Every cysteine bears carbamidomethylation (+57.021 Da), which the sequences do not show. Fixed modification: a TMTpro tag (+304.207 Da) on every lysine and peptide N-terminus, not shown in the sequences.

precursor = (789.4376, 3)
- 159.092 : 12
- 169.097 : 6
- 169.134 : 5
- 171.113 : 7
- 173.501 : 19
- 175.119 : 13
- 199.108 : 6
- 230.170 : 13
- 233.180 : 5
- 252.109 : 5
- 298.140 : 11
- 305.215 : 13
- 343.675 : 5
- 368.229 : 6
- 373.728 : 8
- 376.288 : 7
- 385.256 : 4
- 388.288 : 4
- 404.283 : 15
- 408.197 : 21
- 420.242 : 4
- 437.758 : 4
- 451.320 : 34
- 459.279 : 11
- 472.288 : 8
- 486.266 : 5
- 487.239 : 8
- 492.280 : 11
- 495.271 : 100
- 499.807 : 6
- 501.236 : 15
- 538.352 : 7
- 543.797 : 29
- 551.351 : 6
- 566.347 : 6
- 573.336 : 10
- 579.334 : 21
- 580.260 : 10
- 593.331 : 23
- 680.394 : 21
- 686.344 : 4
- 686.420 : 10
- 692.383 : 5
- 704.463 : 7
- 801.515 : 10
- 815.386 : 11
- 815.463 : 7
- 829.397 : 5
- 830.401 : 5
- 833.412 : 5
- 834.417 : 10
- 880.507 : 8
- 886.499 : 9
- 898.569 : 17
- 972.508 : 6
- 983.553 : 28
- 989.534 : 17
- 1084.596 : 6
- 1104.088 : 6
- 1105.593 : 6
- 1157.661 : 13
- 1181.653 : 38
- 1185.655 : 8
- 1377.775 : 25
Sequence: RVGEQDPVPTPAELTSPIR
Match confidence: secure
Competing matches: none
PTMs: only the fixed ones | Molecular formula: C97[13C]7H173N27[15N]2O33 | Monoisotopic mass: 2365.2926 Da | Precursor error: -0.7 ppm | Matched intensity: 55% | Cleavages seen: 14 of 18 | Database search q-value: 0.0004
Peak identities:
- 159.092 : 12 <unassigned>
- 169.097 : 6 <int. PA>
- 169.134 : 5 <unassigned>
- 171.113 : 7 <int. PT-CO>
- 173.501 : 19 <unassigned>
- 175.119 : 13 <y1+>
- 199.108 : 6 <int. PT>
- 230.170 : 13 <unassigned>
- 233.180 : 5 <unassigned>
- 252.109 : 5 <unassigned>
- 298.140 : 11 <int. PAE>
- 305.215 : 13 <tag ion>
- 343.675 : 5 <unassigned>
- 368.229 : 6 <y3-NH3+>
- 373.728 : 8 <b4++>
- 376.288 : 7 <unassigned>
- 385.256 : 4 <y3+>
- 388.288 : 4 <unassigned>
- 404.283 : 15 <unassigned>
- 408.197 : 21 <unassigned>
- 420.242 : 4 <unassigned>
- 437.758 : 4 <b5++>
- 451.320 : 34 <unassigned>
- 459.279 : 11 <unassigned>
- 472.288 : 8 <y4+>
- 486.266 : 5 <b6-H2O++>
- 487.239 : 8 <unassigned>
- 492.280 : 11 <y9++>
- 495.271 : 100 <b6++>
- 499.807 : 6 <unassigned>
- 501.236 : 15 <unassigned>
- 538.352 : 7 <unassigned>
- 543.797 : 29 <b7++>
- 551.351 : 6 <unassigned>
- 566.347 : 6 <unassigned>
- 573.336 : 10 <y5+>
- 579.334 : 21 <unassigned>
- 580.260 : 10 <unassigned>
- 593.331 : 23 <b8++>
- 680.394 : 21 <unassigned>
- 686.344 : 4 <unassigned>
- 686.420 : 10 <y6+>
- 692.383 : 5 <b10++>
- 704.463 : 7 <unassigned>
- 801.515 : 10 <unassigned>
- 815.386 : 11 <unassigned>
- 815.463 : 7 <y7+>
- 829.397 : 5 <unassigned>
- 830.401 : 5 <unassigned>
- 833.412 : 5 <unassigned>
- 834.417 : 10 <unassigned>
- 880.507 : 8 <unassigned>
- 886.499 : 9 <y8+>
- 898.569 : 17 <unassigned>
- 972.508 : 6 <b6-NH3+>
- 983.553 : 28 <y9+>
- 989.534 : 17 <b6+>
- 1084.596 : 6 <y10+>
- 1104.088 : 6 <unassigned>
- 1105.593 : 6 <unassigned>
- 1157.661 : 13 <a8+>
- 1181.653 : 38 <y11+>
- 1185.655 : 8 <b8+>
- 1377.775 : 25 <y13+>

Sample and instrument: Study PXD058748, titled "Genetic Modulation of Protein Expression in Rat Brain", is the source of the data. The sample analysed here came from Rattus norvegicus. Sample details: material: whole brain. enzyme=trypsin. Spectra were acquired by HCD fragmentation; the instrument was Orbitrap Fusion.